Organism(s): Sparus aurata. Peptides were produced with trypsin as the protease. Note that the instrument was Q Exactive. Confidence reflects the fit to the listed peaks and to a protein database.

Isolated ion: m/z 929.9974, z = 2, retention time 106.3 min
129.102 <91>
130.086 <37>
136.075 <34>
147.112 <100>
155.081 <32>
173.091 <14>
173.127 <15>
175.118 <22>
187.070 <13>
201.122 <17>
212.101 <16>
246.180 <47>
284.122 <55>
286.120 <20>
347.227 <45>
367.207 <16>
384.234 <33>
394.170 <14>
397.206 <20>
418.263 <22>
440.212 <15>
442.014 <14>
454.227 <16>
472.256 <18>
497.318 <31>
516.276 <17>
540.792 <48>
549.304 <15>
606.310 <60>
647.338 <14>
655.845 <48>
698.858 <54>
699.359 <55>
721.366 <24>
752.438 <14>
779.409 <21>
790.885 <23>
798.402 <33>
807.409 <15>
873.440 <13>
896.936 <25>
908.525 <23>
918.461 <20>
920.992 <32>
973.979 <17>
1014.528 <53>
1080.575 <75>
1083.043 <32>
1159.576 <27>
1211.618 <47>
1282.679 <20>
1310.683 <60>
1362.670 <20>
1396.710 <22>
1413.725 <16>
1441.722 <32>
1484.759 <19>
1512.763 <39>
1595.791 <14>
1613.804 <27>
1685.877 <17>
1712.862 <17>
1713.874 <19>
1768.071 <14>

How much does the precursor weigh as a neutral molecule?
By the relation M = (m/z − 1.00728) × 2, M is 1857.980 Da.

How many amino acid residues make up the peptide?
It has 18 residues.

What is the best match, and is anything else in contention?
{"LNRLPSAGVGDMVMATVK": "99%"}

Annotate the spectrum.
ion	m/z
y1-H2O+	129.102
y1-NH3+	130.086
y1+	147.112
internal AT-H2O	155.081
internal AT	173.091
internal TV-CO	173.127
internal TV	201.122
y2+	246.180
y3+	347.227
b3-NH3+	367.207
b3+	384.234
y4+	418.263
b4+	497.318
b11++	540.792
y5+	549.304
b12++	606.310
b13-NH3++	647.338
b13++	655.845
b14++	721.366
b7+	752.438
y7+	779.409
b16-H2O++	798.402
b16++	807.409
b9+	908.525
precursor-H2O++	920.992
b11+	1080.575
b12+	1211.618
b13+	1310.683
y14+	1362.670
a14+	1413.725
b14+	1441.722
a15+	1484.759
b15+	1512.763
b16-H2O+	1595.791
b16+	1613.804
b17+	1712.862
b17+ isotope	1713.874

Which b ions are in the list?
b3, b4, b7, b9, b11, b12, b13, b14, b15, b16 and b17.

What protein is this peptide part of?
Large ribosomal subunit protein uL14 (RPL23, A0A671UMH9), residues 53 to 70.

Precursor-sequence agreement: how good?
The theoretical m/z is 929.9975, which gives an error of -0.1 ppm.

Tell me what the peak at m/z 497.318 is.
You are looking at b4+ at m/z 497.318, which corresponds to the first 4 residues (LNRL), charge 1+.